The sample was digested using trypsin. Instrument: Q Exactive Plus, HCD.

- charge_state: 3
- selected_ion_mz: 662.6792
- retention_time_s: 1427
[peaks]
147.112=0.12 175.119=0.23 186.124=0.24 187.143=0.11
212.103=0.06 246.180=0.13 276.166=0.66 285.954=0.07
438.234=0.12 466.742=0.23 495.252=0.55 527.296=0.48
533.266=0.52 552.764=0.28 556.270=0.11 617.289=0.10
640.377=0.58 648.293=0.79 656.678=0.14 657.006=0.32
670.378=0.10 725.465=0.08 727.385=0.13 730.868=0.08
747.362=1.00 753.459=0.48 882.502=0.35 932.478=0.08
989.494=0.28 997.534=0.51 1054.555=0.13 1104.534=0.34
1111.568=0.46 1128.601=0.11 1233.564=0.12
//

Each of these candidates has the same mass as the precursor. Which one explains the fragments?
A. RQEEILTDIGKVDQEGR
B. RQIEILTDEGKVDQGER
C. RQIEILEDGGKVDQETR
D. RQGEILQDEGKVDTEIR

C
In terms of matched b and y ions, the counts are 1 for A, 6 for B, 22 for C and 1 for D.

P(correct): 99%
Labelled peaks: 747.362 is y6 | 648.293 is y5 | 276.166 is y2 | 640.377 is b5 | 495.252 is y9^2+ | 533.266 is y4 | 997.534 is b8 | 753.459 is b6 | 527.296 is b4 | 1111.568 is b10 | 882.502 is b7 | 1104.534 is y10 | 657.006 is precursor-17^3+ | 552.764 is y10^2+ | 989.494 is y9 | 186.124 is int. GK | 466.742 is y8^2+ | 175.119 is y1 | 656.678 is precursor-18^3+ | 727.385 is b13^2+ | 1054.555 is b9 | 1233.564 is y11 | 438.234 is y7^2+ | 617.289 is y11^2+ | 725.465 is a6 | 932.478 is y8